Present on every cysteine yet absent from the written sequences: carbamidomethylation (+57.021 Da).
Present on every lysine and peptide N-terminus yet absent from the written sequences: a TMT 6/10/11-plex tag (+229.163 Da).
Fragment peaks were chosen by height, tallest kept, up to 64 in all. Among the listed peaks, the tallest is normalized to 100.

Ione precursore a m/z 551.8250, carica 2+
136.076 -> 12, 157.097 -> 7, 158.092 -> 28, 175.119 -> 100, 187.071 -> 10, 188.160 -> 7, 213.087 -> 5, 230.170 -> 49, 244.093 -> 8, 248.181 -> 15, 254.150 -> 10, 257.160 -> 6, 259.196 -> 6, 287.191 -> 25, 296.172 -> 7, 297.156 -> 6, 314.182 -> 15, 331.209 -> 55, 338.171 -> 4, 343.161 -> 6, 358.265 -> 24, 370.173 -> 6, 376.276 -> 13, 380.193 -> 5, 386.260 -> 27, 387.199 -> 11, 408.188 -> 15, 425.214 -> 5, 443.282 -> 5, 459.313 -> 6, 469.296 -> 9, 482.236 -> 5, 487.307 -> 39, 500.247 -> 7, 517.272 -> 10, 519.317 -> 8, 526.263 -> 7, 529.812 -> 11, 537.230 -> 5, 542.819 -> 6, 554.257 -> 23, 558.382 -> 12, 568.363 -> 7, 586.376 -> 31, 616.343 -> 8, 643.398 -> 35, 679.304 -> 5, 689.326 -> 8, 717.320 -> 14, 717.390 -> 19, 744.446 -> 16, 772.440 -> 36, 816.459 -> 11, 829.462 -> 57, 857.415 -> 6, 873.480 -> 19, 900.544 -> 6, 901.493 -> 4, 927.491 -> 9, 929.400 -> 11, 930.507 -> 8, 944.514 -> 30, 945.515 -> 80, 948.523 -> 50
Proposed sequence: GVTVGEGVR
Confidence: 0.99
Modified residues: only the fixed ones; Elemental formula: C44[13C]4H84N13[15N]O15; Precursor mass error: +0.8 ppm; Share of listed intensity explained: 61%; Bond coverage: 8 of 8; Neutral mass: 1101.635 Da
Fragment annotation:
136.076 -> 12 none, 157.097 -> 7 int VG, 158.092 -> 28 y1-NH3+, 175.119 -> 100 y1+, 187.071 -> 10 int GE, 188.160 -> 7 none, 213.087 -> 5 none, 230.170 -> 49 whole tag, 244.093 -> 8 int GEG, 248.181 -> 15 none, 254.150 -> 10 none, 257.160 -> 6 y2-NH3+, 259.196 -> 6 a1+, 287.191 -> 25 b1+, 296.172 -> 7 none, 297.156 -> 6 none, 314.182 -> 15 y3-NH3+, 331.209 -> 55 y3+, 338.171 -> 4 none, 343.161 -> 6 int VGEG, 358.265 -> 24 a2+, 370.173 -> 6 none, 376.276 -> 13 none, 380.193 -> 5 none, 386.260 -> 27 b2+, 387.199 -> 11 none, 408.188 -> 15 none, 425.214 -> 5 none, 443.282 -> 5 none, 459.313 -> 6 a3+, 469.296 -> 9 b3-H2O+, 482.236 -> 5 none, 487.307 -> 39 b3+, 500.247 -> 7 y5-NH3+, 517.272 -> 10 y5+, 519.317 -> 8 none, 526.263 -> 7 none, 529.812 -> 11 none, 537.230 -> 5 none, 542.819 -> 6 precursor-H2O++, 554.257 -> 23 none, 558.382 -> 12 a4+, 568.363 -> 7 b4-H2O+, 586.376 -> 31 b4+, 616.343 -> 8 y6+, 643.398 -> 35 b5+, 679.304 -> 5 none, 689.326 -> 8 none, 717.320 -> 14 none, 717.390 -> 19 y7+, 744.446 -> 16 a6+, 772.440 -> 36 b6+, 816.459 -> 11 y8+, 829.462 -> 57 b7+, 857.415 -> 6 none, 873.480 -> 19 none, 900.544 -> 6 none, 901.493 -> 4 none, 927.491 -> 9 none, 929.400 -> 11 none, 930.507 -> 8 none, 944.514 -> 30 none, 945.515 -> 80 none, 948.523 -> 50 none

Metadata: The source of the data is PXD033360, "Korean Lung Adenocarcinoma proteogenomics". Sample: Homo sapiens. Experimental condition: material: lung tissue; clinical group: never-smoker lung adenocarcinoma without EGFR or ALK alteration; extract: tryptic peptides, high-pH reversed-phase fraction, global proteome; fraction: 8. The digest was prepared with trypsin. Instrument: Q Exactive; fragmentation: HCD.